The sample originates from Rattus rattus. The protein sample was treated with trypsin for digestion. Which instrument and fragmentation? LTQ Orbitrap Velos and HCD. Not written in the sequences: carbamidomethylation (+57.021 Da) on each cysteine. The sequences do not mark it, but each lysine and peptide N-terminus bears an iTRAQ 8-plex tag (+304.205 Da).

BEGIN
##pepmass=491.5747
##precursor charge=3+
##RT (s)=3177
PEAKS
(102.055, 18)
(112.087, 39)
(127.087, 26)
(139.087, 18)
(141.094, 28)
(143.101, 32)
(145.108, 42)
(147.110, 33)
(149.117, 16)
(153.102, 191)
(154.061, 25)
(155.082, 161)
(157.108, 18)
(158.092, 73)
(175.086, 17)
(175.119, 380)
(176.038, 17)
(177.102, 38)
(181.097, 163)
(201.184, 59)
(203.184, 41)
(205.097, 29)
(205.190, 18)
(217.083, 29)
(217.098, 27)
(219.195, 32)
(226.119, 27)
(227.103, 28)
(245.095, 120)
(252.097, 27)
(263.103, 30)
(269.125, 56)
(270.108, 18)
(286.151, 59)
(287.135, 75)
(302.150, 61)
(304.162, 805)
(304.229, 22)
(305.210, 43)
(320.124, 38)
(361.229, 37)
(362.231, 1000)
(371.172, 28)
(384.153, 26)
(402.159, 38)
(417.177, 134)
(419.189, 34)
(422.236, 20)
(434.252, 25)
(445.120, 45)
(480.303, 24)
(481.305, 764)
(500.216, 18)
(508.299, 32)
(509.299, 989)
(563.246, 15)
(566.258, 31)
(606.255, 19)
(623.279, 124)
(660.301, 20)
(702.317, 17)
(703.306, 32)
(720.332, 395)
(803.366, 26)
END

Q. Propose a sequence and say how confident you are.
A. GFPM(ox)PGFDER
Confidence: 99%

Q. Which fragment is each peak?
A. 102.055 = Imm-E, 112.087 = Imm-R-NH3, 127.087 = internal PG-CO, 155.082 = internal PG, 157.108 = y1-H2O, 158.092 = y1-NH3, 175.119 = y1, 177.102 = internal GF-CO, 205.097 = internal GF, 217.098 = internal PM(ox)-CO, 245.095 = internal PM(ox), 263.103 = internal FD, 286.151 = y2-H2O, 287.135 = y2-NH3, 302.150 = internal PGF, 304.162 = y2, 305.210 = cleaved tag, 320.124 = internal GFD, 362.231 = b1, 371.172 = y9+++, 402.159 = y3-NH3, 417.177 = internal PGFD, 419.189 = y3, 481.305 = a2, 509.299 = b2, 566.258 = y4, 606.255 = y5-NH3, 623.279 = y5, 702.317 = y6-H2O, 703.306 = y6-NH3, 720.332 = y6, 803.366 = y7-CH4SO